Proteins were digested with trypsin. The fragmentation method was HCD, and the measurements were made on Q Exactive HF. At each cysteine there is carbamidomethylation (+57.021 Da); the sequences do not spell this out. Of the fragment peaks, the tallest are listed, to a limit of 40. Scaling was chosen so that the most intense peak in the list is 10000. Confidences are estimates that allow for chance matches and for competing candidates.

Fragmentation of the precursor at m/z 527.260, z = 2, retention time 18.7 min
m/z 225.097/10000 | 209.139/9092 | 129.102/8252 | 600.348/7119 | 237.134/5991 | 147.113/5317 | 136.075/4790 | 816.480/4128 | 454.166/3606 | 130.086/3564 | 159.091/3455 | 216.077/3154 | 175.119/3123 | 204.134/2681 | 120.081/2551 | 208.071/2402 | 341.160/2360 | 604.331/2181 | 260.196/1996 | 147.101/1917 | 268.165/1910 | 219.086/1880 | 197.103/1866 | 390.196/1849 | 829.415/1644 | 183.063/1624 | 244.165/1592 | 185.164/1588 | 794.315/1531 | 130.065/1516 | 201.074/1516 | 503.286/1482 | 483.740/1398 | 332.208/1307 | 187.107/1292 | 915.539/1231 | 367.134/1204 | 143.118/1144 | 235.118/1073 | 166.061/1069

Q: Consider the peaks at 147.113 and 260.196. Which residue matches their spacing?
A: They sit 113.083 apart, and that matches leucine or isoleucine (L/I) (residue mass 113.084).

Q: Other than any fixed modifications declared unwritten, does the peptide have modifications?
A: Negative.

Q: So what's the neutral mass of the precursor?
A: Applying (m/z − 1.00728) × 2 yields 1052.505 Da.

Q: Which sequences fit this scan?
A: SHNDPGWLK (confidence 95%)

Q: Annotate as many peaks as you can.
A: 147.113 [y(1)], 260.196 [y(2)], 600.348 [y(5)], 829.415 [y(7)], 483.740 [y(8)(2+)], 225.097 [b(2)], 454.166 [b(4)], 794.315 [b(7)], 129.102 [y(1)-18], 130.086 [y(1)-17], 197.103 [a(2)], 341.160 [int PGW], 367.134 [int HND], 159.091 [immonium W]

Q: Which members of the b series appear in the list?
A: b2, b4 and b7.